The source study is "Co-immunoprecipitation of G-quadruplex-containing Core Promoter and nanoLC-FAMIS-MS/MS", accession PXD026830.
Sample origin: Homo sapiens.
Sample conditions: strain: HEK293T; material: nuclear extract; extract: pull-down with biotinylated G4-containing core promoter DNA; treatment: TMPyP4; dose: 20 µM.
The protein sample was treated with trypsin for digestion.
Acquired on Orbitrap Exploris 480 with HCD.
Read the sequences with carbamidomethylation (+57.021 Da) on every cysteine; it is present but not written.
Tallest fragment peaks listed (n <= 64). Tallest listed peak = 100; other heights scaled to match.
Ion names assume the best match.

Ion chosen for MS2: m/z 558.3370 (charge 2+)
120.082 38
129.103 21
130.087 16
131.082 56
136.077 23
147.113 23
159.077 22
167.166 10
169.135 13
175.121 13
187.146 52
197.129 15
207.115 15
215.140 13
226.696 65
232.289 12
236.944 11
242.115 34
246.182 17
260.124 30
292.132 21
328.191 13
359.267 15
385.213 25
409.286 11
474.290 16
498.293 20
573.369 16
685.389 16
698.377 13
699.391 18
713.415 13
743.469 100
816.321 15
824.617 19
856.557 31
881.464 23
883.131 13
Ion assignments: y1 +K 147.113 | y2 +V 246.182 | y3 +I 359.267 | y4 +D 474.290 | y5 +V 573.369 | y7 +GL 743.469 | y8 +L 856.557 | b2 +SA 159.077 | b3 +T 260.124 | y1-H2O 129.103 | y1-NH3 130.087 | b3-H2O 242.115 | a2 131.082 | TL-CO internal 187.146 | TL-H2O internal 197.129 | TL internal 215.140 | GLVD internal 385.213
Leading candidate: SATLGLVDIVK, probability 0.99
Theoretical neutral mass: 1114.6598 Da
Error: -0.3 ppm
Bond coverage: 8 of 10
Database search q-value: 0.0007
Protein: Poly [ADP-ribose] polymerase 1 (PARP1, P09874)
Precursor neutral mass: 1114.659 Da
Cleavage: one end was not made by the enzyme